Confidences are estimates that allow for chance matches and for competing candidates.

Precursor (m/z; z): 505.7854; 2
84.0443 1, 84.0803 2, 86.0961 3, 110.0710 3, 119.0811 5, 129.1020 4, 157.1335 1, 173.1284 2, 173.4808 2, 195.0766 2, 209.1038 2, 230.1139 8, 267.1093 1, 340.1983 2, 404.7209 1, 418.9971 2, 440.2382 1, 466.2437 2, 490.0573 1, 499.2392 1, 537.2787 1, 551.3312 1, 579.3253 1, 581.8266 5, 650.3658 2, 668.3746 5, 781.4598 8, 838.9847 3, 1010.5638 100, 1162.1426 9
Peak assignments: 84.0443: E-H2O immonium; 84.0803: K-NH3 immonium; 86.0961: L/I immonium; 110.0710: H immonium; 230.1139: b_2+; 340.1983: y_3+; 404.7209: b_7++; 440.2382: b_8++; 579.3253: y_5-H2O+; 650.3658: y_6-H2O+; 668.3746: y_6+; 781.4598: y_7+; 1010.5638: parent+
Call: TQIAKEHAL
Confidence in the match: confident
Competing matches: -
Molecular formula: C44H75N13O14
Calculated monoisotopic mass: 1009.5556 Da
Intensity explained: 76%
Bonds covered: 5 of 8
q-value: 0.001
Protein: Secretory carrier-associated membrane protein 1 (SCAMP1, O15126)
Observed mass: 1009.556 Da

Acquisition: organism=Homo sapiens. HLA-I complexes from SK-N-MC/HLA-A*02:01 cells were immunoprecipitated (bb7.2 then w6/32) and acid-eluted. Peptides were fractionated on monolithic C18 RP-HPLC into pools, then analysed label-free on an Orbitrap Fusion. The sample: run type: fraction series; strain: SK-N-MC expressing HLA-A*02:01; material: cells; health: Ewing sarcoma; treatment: untreated; extract: HLA class I peptides (bb7.2 immunoprecipitation); fraction: 2. Note that the peptides were measured with no protease digestion. Acquisition was done on Orbitrap Fusion.